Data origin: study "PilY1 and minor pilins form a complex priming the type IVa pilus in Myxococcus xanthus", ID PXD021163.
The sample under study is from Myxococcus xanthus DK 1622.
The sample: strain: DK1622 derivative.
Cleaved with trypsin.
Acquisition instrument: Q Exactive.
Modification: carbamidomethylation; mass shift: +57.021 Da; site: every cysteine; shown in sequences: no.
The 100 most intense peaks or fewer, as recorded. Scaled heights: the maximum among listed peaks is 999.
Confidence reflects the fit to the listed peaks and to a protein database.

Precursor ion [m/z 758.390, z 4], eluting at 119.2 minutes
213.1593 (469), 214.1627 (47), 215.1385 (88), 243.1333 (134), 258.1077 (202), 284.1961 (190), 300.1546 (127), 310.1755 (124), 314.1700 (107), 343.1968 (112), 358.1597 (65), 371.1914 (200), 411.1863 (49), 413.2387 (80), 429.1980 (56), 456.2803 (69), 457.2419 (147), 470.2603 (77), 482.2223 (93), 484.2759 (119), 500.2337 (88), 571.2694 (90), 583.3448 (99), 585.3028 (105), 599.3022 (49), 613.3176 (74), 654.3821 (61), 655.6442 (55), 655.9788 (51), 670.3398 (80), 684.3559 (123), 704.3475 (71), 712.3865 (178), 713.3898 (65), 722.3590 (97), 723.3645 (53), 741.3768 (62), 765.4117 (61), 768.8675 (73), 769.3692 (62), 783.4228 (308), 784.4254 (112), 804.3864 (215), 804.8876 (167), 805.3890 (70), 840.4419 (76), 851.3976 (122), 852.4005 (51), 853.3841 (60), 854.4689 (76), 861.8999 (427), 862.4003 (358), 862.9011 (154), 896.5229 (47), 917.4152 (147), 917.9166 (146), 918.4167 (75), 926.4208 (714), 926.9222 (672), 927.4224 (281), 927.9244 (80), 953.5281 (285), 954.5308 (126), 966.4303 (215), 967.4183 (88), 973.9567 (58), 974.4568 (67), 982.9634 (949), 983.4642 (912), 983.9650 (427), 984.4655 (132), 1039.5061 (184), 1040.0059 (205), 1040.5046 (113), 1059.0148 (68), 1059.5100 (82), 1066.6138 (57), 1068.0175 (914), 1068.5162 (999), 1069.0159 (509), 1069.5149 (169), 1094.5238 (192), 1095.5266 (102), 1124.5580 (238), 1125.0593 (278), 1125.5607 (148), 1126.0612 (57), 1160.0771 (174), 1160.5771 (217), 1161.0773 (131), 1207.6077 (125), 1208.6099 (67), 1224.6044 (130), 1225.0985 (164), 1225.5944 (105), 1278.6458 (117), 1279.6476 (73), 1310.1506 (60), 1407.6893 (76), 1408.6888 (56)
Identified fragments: 213.1593 is b(2) | 214.1627 is b(2) M+1 | 215.1385 is int(LE-CO) | 243.1333 is int(LE) | 258.1077 is int(AEG) | 284.1961 is b(3) | 300.1546 is int(EGL) | 310.1755 is y(2) | 314.1700 is int(LAE) | 358.1597 is int(LED) | 371.1914 is int(LAEG) | 413.2387 is b(4) | 429.1980 is int(EGLE) | 457.2419 is y(3) | 470.2603 is b(5) | 583.3448 is b(6) | 585.3028 is y(4) | 655.6442 is y(16)(3+) | 655.9788 is y(16)(3+) M+1 | 704.3475 is y(11)(2+) | 712.3865 is b(7) | 713.3898 is b(7) M+1 | 722.3590 is y(5) | 723.3645 is y(5) M+1 | 765.4117 is b(8)-H2O | 768.8675 is y(12)(2+) | 769.3692 is y(12)(2+) M+1 | 783.4228 is b(8) | 784.4254 is b(8) M+1 | 804.3864 is y(13)(2+) | 804.8876 is y(13)(2+) M+1 | 805.3890 is y(13)(2+) M+2 | 851.3976 is y(6) | 852.4005 is y(6) M+1 | 853.3841 is y(14)-NH3(2+) | 861.8999 is y(14)(2+) | 862.4003 is y(14)(2+) M+1 | 862.9011 is y(14)(2+) M+2 | 917.4152 is y(15)-H2O(2+) | 917.9166 is y(15)-H2O(2+) M+1 | 918.4167 is y(15)-H2O(2+) M+2 | 926.4208 is y(15)(2+) | 926.9222 is y(15)(2+) M+1 | 927.4224 is y(15)(2+) M+2 | 927.9244 is y(15)(2+) M+3 | 953.5281 is b(10) | 954.5308 is b(10) M+1 | 966.4303 is y(7) | 973.9567 is y(16)-H2O(2+) | 974.4568 is y(16)-H2O(2+) M+1 | 982.9634 is y(16)(2+) | 983.4642 is y(16)(2+) M+1 | 983.9650 is y(16)(2+) M+2 | 984.4655 is y(16)(2+) M+3 | 1039.5061 is y(17)(2+) | 1040.0059 is y(17)(2+) M+1 | 1040.5046 is y(17)(2+) M+2 | 1059.0148 is y(18)-H2O(2+) | 1059.5100 is y(18)-H2O(2+) M+1 | 1066.6138 is b(11) | 1068.0175 is y(18)(2+) | 1068.5162 is y(18)(2+) M+1 | 1069.0159 is y(18)(2+) M+2 | 1069.5149 is y(18)(2+) M+3 | 1094.5238 is y(8) | 1095.5266 is y(8) M+1 | 1124.5580 is y(19)(2+) | 1125.0593 is y(19)(2+) M+1 | 1125.5607 is y(19)(2+) M+2 | 1126.0612 is y(19)(2+) M+3 | 1160.0771 is y(20)(2+) | 1160.5771 is y(20)(2+) M+1 | 1161.0773 is y(20)(2+) M+2 | 1207.6077 is y(9) | 1208.6099 is y(9) M+1 | 1224.6044 is y(21)(2+) | 1225.0985 is y(21)(2+) M+1 | 1225.5944 is y(21)(2+) M+2 | 1278.6458 is y(10) | 1279.6476 is y(10) M+1 | 1407.6893 is y(11) | 1408.6888 is y(11) M+1
Ranking:
1. VLAEGLEALGILEDAEEALKDEHQFYK, almost certain
PTMs: none
Matched intensity: 92%
Measured neutral mass: 3029.531 Da
Order taken from the database: V1-L2, Y26-K27